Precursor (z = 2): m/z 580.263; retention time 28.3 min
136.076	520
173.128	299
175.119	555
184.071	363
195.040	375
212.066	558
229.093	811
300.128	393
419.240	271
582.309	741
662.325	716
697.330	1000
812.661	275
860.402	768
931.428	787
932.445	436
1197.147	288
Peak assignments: 175.119 (y1 +R) | 419.240 (y3 +ML) | 582.309 (y4 +Y) | 697.330 (y5 +D) | 860.402 (y6 +Y) | 931.428 (y7 +A) | 229.093 (b2 +NN) | 300.128 (b3 +A) | 212.066 (b2-NH3) | 136.076 (imm Y)
Sequence: NNAYDYMLR
Probability: 99%
Other contenders: -
Intensity explained: 70%; Backbone bonds with an ion: 6 of 8; Neutral mass: 1158.511 Da; Stretches of unproven order: M7-L8

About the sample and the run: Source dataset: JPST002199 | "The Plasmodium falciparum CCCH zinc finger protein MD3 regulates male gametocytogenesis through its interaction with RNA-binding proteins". Conditions of this sample: organism: Plasmodium falciparum. Protease for the digest: trypsin. Note that fragmentation was by HCD.